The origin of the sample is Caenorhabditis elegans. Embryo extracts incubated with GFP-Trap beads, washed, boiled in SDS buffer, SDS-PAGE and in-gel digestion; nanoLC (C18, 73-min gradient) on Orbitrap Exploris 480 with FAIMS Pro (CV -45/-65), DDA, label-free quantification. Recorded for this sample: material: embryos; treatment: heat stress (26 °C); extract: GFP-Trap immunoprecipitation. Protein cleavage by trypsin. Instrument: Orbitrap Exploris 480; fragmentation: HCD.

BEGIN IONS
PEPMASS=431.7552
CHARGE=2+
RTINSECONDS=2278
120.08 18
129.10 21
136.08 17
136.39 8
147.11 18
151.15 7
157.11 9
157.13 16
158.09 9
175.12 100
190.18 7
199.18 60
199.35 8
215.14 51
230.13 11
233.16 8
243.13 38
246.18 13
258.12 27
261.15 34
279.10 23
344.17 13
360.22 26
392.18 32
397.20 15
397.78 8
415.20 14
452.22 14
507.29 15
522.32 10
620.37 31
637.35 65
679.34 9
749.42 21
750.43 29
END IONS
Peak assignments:
a2+: 215.14
b2+: 243.13
y2+: 261.15
y5+: 620.37
y3+: 360.22
y1-H2O+: 129.10
y6+: 749.42
y1+: 147.11
Imm-F: 120.08
y4+: 507.29
First choice: LELFVNK - high
Precursor error: -0.2 ppm
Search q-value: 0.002
Source protein: Cohesin subunit scc-3 (scc-3, Q19555)
Organism: Caenorhabditis elegans
Neutral mass: 861.496 Da
Residues whose order the peaks leave open: none